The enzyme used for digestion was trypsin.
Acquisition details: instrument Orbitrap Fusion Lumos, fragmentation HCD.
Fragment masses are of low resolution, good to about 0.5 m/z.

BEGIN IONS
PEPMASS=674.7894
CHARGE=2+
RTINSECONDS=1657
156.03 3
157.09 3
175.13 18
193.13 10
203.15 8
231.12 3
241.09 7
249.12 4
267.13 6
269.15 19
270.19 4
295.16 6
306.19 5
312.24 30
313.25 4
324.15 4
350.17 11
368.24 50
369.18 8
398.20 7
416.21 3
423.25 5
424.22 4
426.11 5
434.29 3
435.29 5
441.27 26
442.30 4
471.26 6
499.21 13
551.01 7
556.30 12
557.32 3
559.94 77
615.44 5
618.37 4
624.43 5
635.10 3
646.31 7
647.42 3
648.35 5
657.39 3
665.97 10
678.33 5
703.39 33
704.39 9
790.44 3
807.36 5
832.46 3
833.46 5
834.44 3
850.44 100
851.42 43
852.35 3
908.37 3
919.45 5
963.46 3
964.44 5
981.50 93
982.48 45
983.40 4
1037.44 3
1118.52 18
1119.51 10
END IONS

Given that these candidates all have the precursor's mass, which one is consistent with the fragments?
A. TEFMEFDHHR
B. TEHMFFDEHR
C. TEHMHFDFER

TEHMFFDEHR, labeled B. Matched ions (b and y): 7 for A, 17 for B and 10 for C.

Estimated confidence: very high
Peak labels: y1-H2O at 157.09 | y1 at 175.13 | a2 at 203.15 | b2 at 231.12 | y2-NH3 at 295.16 | y2 at 312.24 | b3-H2O at 350.17 | b3 at 368.24 | b3 M+1 at 369.18 | y3-H2O at 423.25 | y3 at 441.27 | y3 M+1 at 442.30 | a4 at 471.26 | b4 at 499.21 | y4 at 556.30 | y4 M+1 at 557.32 | y8 2+ at 559.94 | y9 2+ at 624.43 | b5 at 646.31 | b5 M+1 at 647.42 | precursor-H2O 2+ at 665.97 | y5 at 703.39 | y5 M+1 at 704.39 | y6-H2O at 832.46 | y6-NH3 at 833.46 | y6-NH3 M+1 at 834.44 | y6 at 850.44 | y6 M+1 at 851.42 | b7 at 908.37 | y7-H2O at 963.46 | y7-NH3 at 964.44 | y7 at 981.50 | y7 M+1 at 982.48 | b8 at 1037.44 | y8 at 1118.52 | y8 M+1 at 1119.51